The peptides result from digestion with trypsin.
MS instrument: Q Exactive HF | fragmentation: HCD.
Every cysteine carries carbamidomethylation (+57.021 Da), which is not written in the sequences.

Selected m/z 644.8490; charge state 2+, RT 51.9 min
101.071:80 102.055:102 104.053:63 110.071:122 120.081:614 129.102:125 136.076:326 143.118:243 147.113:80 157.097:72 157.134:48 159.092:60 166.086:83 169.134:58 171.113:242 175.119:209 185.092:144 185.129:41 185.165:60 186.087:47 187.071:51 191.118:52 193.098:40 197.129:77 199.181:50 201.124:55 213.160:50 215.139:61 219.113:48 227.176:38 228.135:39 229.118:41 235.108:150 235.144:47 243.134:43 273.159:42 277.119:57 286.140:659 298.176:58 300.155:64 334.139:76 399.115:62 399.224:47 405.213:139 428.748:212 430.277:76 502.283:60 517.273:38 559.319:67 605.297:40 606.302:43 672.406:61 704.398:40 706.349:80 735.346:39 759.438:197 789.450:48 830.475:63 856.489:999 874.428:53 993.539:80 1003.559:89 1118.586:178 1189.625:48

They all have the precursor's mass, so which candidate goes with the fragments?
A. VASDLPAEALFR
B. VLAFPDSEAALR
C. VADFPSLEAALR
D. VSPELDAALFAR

C, that is, VADFPSLEAALR.

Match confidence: 0.99
Ions assigned:
mz,ion
175.12,y1
430.28,y4
559.32,y5
672.41,y6
759.44,y7
856.49,y8
428.75,y8(2+)
1003.56,y9
502.28,y9(2+)
1118.59,y10
1189.63,y11
171.11,b2
286.14,b3
143.12,a2
157.10,int(PS-28)
157.13,int(AL-28)
185.09,int(PS)
185.13,int(AL)
187.07,int(AD)
201.12,int(SL)
215.14,int(LE-28)
243.13,int(LE)
298.18,int(PSL)
334.14,int(ADF)
102.06,immonium E
120.08,immonium F